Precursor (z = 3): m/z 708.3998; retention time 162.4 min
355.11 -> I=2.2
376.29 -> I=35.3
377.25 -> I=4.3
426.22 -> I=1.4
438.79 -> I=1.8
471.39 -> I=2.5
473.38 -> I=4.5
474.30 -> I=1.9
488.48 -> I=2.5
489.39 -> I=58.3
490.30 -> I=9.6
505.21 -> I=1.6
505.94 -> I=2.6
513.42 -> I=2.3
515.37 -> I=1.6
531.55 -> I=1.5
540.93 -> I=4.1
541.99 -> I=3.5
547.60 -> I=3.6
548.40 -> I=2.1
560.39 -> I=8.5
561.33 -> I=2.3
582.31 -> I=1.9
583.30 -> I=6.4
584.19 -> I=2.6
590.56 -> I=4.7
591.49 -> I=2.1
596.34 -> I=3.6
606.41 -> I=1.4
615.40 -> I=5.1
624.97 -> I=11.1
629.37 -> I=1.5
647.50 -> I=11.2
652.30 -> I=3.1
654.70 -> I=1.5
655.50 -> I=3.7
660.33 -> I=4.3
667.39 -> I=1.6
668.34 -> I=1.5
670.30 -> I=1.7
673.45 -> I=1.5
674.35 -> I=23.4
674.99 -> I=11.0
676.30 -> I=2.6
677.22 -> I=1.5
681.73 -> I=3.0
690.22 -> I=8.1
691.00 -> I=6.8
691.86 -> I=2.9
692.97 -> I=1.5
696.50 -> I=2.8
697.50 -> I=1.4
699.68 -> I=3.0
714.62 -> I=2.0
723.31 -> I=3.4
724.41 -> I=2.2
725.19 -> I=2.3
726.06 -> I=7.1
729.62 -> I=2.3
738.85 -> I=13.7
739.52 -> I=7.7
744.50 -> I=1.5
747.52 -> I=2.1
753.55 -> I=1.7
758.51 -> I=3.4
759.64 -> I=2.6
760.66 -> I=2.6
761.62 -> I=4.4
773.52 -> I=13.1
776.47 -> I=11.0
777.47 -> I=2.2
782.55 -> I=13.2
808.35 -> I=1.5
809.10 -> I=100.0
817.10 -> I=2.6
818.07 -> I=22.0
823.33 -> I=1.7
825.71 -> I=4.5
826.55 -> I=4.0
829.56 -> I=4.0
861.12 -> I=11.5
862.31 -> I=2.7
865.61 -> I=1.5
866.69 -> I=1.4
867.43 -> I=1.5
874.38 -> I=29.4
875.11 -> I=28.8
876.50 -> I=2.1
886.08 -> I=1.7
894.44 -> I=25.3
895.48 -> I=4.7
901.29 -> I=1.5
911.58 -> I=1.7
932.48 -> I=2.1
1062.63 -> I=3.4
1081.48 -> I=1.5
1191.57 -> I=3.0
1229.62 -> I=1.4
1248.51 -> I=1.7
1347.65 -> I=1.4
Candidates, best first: {"(+229.16)-IAVM(+15.99)SFPAEGVESALK(+229.16)": 0.99}
Formula: C90[13C]8H161N19[15N]2O28S
Monoisotopic mass: 2122.1750 Da
Bond coverage: 12 of 15
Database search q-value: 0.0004
Source protein: Cyclin-G-associated kinase (GAK, O14976)
Residues: 417-432
Protein's organism: Homo sapiens
Neutral mass: 2122.178 Da
Marked peaks: 376.29 -> y_1, 489.39 -> y_2, 560.39 -> y_3, 647.50 -> y_4, 776.47 -> y_5, 932.48 -> y_7, 615.40 -> y_10²⁺, 513.42 -> b_3, 660.33 -> b_4, 747.52 -> b_5, 894.44 -> b_6, 1062.63 -> b_8, 1191.57 -> b_9, 596.34 -> b_9²⁺, 624.97 -> b_10²⁺, 674.35 -> b_11²⁺, 738.85 -> b_12²⁺, 782.55 -> b_13²⁺, 818.07 -> b_14²⁺, 874.38 -> b_15²⁺, 471.39 -> y_2-H2O, 758.51 -> y_5-H2O, 876.50 -> b_6-H2O, 773.52 -> b_13-H2O²⁺, 809.10 -> b_14-H2O²⁺, 377.25 -> y_1 13C, 490.30 -> y_2 13C, 561.33 -> y_3 13C, 777.47 -> y_5 13C, 895.48 -> b_6 13C

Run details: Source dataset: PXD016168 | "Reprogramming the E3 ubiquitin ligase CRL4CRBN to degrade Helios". The sample was sourced from Homo sapiens. Conditions of this sample: run type: fraction series; strain: Jurkat; material: cells; health: T-cell acute lymphoblastic leukemia cell line; time: 4 hours; tmt channels: vehicle (DMSO) x3, ALV1 1 µM, ALV2 1 µM; fraction: 4. Protein digestion was performed with trypsin. The measurements used Orbitrap Fusion Lumos as the mass spectrometer and CID for fragmentation. Expect fragment mass errors of up to 0.5 m/z.